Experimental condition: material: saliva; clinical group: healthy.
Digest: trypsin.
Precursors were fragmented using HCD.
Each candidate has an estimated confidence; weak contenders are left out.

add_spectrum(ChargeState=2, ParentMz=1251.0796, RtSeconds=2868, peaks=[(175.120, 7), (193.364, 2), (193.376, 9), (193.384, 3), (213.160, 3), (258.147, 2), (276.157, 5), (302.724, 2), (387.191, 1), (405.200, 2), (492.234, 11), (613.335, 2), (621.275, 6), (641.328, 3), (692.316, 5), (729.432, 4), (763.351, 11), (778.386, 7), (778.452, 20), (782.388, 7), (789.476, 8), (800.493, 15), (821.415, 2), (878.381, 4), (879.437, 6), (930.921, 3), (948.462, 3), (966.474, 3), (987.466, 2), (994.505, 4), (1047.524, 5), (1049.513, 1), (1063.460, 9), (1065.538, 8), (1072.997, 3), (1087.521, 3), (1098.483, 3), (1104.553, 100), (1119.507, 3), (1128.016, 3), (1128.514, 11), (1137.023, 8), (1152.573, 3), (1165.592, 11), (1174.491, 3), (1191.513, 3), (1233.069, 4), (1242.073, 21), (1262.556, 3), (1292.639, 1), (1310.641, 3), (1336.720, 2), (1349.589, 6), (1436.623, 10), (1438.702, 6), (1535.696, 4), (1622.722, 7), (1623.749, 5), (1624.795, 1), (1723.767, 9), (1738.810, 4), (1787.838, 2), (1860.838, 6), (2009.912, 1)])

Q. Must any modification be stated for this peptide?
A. Yes. Modification list: deamidation on Q20.

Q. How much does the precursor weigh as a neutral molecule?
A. Taking the proton mass 1.00728 off the m/z and then multiplying by 2 gives 2500.145 Da.

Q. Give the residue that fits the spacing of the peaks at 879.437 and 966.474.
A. Delta = 87.037; match: serine (S) (residue mass 87.032).

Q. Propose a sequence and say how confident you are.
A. LDQGNLHTSVSSAQGQDAAQ[+0.9840]SEEK (0.99)

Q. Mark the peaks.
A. 258.15: y(2)-H2O, 276.16: y(2), 387.19: y(3)-H2O, 405.20: y(3), 492.23: y(4), 613.34: a(6), 621.28: y(5), 641.33: b(6), 692.32: y(6), 763.35: y(7), 778.39: b(7), 878.38: y(8), 879.44: b(8), 930.92: y(18)(2+), 948.46: b(9)-H2O, 966.47: b(9), 987.47: y(19)(2+), 1047.52: b(10)-H2O, 1063.46: y(10), 1065.54: b(10), 1073.00: y(21)(2+), 1128.02: y(22)-H2O(2+), 1128.51: y(22)-NH3(2+), 1137.02: y(22)(2+), 1152.57: b(11), 1174.49: y(11)-NH3, 1191.51: y(11), 1242.07: parent-H2O(2+), 1262.56: y(12), 1292.64: b(13)-H2O, 1310.64: b(13), 1349.59: y(13), 1436.62: y(14), 1438.70: b(14), 1535.70: y(15), 1622.72: y(16), 1723.77: y(17), 1738.81: b(17), 1860.84: y(18), 2009.91: b(20)

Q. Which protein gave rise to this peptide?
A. Cornulin (CRNN, Q9UBG3), residues 455 to 478.

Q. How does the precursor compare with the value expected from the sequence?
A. Against the calculated m/z of 1251.0730, the error is +5.3 ppm.